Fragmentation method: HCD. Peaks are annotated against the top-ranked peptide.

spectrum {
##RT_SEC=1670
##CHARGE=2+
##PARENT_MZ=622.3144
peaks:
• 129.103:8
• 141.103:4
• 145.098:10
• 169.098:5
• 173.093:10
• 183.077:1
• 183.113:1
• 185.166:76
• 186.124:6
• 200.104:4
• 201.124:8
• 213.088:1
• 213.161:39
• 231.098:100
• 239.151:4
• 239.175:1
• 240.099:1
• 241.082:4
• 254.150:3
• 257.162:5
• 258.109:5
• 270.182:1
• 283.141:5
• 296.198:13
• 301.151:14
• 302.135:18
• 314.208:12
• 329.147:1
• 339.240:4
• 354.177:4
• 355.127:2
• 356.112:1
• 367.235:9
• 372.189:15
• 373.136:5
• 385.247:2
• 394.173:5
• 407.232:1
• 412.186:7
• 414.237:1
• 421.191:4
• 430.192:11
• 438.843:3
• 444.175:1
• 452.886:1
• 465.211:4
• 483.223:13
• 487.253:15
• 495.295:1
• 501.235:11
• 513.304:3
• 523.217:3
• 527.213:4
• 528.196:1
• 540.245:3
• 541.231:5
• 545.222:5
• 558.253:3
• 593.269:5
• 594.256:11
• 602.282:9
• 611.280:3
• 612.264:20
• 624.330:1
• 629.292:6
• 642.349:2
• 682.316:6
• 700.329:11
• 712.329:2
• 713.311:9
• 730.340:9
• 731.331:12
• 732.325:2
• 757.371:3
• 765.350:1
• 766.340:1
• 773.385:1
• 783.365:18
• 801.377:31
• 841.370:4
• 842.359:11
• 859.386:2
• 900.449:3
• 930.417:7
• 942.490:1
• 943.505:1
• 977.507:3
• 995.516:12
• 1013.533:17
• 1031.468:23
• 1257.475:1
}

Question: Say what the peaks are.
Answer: y2 at 231.10; y3 at 302.14; y5 at 487.25; y6 at 602.28; y7 at 731.33; y8 at 859.39; y8++ at 430.19; y9 at 930.42; y10 at 1031.47; b2 at 213.16; b3 at 314.21; b4 at 385.25; b5 at 513.30; b6 at 642.35; b7 at 757.37; b9 at 942.49; b10 at 1013.53; y2-H2O at 213.09; y7-H2O at 713.31; y8-H2O at 841.37; y8-NH3 at 842.36; y8-H2O++ at 421.19; b3-H2O at 296.20; b4-H2O at 367.24; b5-H2O at 495.30; b6-H2O at 624.33; b10-H2O at 995.52; a2 at 185.17; AP-CO internal at 141.10; TA-CO internal at 145.10; AP internal at 169.10; TA internal at 173.09; VT-H2O internal at 183.11; GK internal at 186.12; AQ internal at 200.10; VT internal at 201.12; QE-H2O internal at 240.10; GKA internal at 257.16; QE internal at 258.11; TAQ-H2O internal at 283.14; TAQ internal at 301.15; AQE internal at 329.15; QEN[+0.9840]-H2O internal at 355.13; N[+0.9840]GKA internal at 372.19; QEN[+0.9840] internal at 373.14; AQEN[+0.9840] internal at 444.18

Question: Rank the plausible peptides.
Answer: IVTAQEN[+0.9840]GKAPD [0.99]

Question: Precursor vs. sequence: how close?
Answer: Compared with the calculated m/z (622.3119), the error amounts to +4.1 ppm.

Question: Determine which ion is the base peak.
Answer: m/z 231.098 corresponds to y2, i.e. the last 2 residues (PD), charge 1+.

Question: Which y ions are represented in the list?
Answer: y2, y3, y5, y6, y7, y8, y9 and y10.

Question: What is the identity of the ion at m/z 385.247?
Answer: The peak at m/z 385.247 is assigned to b4, which represents the first 4 residues (IVTA), charge 1+.